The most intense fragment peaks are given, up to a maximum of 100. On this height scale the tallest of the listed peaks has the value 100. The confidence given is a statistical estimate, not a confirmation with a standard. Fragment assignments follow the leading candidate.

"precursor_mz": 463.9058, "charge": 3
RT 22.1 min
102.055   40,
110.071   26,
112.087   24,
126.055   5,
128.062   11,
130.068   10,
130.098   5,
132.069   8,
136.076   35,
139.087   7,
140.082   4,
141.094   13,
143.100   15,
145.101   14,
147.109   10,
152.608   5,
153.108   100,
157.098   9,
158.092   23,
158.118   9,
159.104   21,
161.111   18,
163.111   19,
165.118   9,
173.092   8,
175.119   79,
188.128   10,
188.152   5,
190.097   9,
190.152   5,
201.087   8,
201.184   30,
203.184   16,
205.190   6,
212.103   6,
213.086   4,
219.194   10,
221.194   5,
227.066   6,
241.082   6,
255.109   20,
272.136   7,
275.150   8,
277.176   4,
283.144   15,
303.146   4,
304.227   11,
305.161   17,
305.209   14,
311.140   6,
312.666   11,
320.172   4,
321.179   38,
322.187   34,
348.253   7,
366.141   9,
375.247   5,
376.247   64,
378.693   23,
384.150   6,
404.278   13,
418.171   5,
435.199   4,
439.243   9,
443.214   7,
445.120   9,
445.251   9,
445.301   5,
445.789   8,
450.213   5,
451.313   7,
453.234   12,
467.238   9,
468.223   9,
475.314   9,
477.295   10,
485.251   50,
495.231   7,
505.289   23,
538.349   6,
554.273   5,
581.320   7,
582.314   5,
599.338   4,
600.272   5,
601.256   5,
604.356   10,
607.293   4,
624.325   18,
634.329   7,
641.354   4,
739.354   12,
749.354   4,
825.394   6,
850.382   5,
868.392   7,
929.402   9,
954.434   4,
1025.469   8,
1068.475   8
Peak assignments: y1+ +R 175.119; y2+ +F 322.187; y3+ +Y 485.251; y4+ +R 641.354; y4++ 321.179; y5++ +D 378.693; y6++ +E 443.214; b1+ +[+304.2054]-A 376.247; b2+ +E 505.289; b3+ +E 634.329; b4+ +D 749.354; b5++ +R 453.234; y1-NH3+ 158.092; y2-NH3+ 305.161; y3-H2O+ 467.238; y3-NH3+ 468.223; y4-NH3+ 624.325; y4-NH3++ 312.666; y5-NH3+ 739.354; y6-NH3+ 868.392; a1+ 348.253; a2+ 477.295; internal DRY 435.199; imm E 102.055; imm R-NH3 112.087; imm Y 136.076; intact tag 305.209
ID: [+304.2054]-AEEDRYFR
Est. probability: 99%
Elemental formula: C54[13C]7H92N17[15N]O19; Matched intensity: 45%; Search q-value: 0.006; Observed mass: 1388.696 Da; Residues whose order the peaks leave open: none

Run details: The origin of the sample is Rattus rattus. Recorded for this sample: material: INS-1E insulinoma cells; strain: INS-1E. Peptides were produced with trypsin as the protease. Peptides were fragmented with HCD and the spectra were recorded on LTQ Orbitrap Velos.